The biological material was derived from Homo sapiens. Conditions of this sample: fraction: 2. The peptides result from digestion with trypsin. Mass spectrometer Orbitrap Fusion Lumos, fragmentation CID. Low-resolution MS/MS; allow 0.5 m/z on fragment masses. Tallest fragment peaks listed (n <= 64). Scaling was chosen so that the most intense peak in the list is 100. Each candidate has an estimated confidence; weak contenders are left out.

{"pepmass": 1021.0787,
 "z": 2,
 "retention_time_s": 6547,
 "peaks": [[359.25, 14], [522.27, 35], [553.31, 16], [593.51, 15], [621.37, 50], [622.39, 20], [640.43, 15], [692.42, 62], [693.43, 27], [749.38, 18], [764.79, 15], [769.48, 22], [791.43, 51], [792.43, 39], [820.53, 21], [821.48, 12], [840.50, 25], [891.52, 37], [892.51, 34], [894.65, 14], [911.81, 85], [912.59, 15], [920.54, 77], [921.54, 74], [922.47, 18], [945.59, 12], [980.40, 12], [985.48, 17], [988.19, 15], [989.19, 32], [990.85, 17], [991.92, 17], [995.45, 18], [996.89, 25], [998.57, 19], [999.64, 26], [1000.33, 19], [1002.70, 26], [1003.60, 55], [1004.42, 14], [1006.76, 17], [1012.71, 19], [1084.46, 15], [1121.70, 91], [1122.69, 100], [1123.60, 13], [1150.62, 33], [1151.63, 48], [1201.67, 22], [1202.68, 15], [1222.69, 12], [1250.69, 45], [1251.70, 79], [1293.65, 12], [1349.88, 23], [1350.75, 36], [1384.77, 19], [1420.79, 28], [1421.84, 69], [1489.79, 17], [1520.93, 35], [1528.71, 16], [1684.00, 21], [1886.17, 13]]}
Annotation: y5+ 553.31, y6+ +S 640.43, y8+ +TV 840.50, y11+ +PLA 1121.70, y12+ +E 1250.69, y13+ +V 1349.88, y14+ +A 1420.79, b2+ +(tmt)-EY 522.27, b3+ +V 621.37, b4+ +A 692.42, b5+ +V 791.43, b6+ +E 920.54, b9+ +PLA 1201.67, b7-H2O+ 999.64, a3+ 593.51, b1+ or y3+ 359.25, b4+ iso1 693.43, b9+ iso1 1202.68
Top hit: (tmt)-EYVAVEPLATVSPPLAR
Match probability: 99%
Formula: C91[13C]4H154N21[15N]O27
Calculated monoisotopic mass: 2040.1458 Da
Error: -1.5 ppm
Bonds covered: 8 of 16
Source protein: Phospholipase D2 (PLD2, O14939)
Order not fixed by the main ion series: E1-Y2, P7-A9, T10-V11, P13-R17